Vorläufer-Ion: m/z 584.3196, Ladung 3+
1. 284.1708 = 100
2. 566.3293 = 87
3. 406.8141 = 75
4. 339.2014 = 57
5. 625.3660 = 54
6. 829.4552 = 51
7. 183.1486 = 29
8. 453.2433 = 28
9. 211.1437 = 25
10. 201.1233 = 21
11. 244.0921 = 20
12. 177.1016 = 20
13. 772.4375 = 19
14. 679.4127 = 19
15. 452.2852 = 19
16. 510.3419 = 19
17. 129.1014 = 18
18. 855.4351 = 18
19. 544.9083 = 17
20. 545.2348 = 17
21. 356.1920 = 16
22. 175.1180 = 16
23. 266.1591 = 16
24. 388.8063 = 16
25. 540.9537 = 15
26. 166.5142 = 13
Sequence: LPLQNINEGFDLLHK (very strong, 98%)
Modifications: none; Molecular formula: C80H127N21O23; Mass error: -2.5 ppm; Explained intensity: 72%; Backbone bonds with an ion: 9 of 14; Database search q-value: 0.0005; Neutral mass: 1749.937 Da; Order not shown by the fragments: L1-P2, L3-Q4, N7-E8, H14-K15
Annotation:
mz,ion
129.1014,y1-18
183.1486,a2
211.1437,b2
244.0921,int. NE
266.1591,y2-18
284.1708,y2
339.2014,int. PLQ
356.1920,int. LQN
452.2852,b4
453.2433,int. PLQN
510.3419,y4
566.3293,b5
625.3660,y5
679.4127,b6
772.4375,y6
829.4552,y7

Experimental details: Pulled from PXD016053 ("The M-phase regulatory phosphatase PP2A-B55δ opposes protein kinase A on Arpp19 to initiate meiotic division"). Sample: Xenopus laevis. Cleaved with trypsin. Instrument for these spectra: Q Exactive Plus.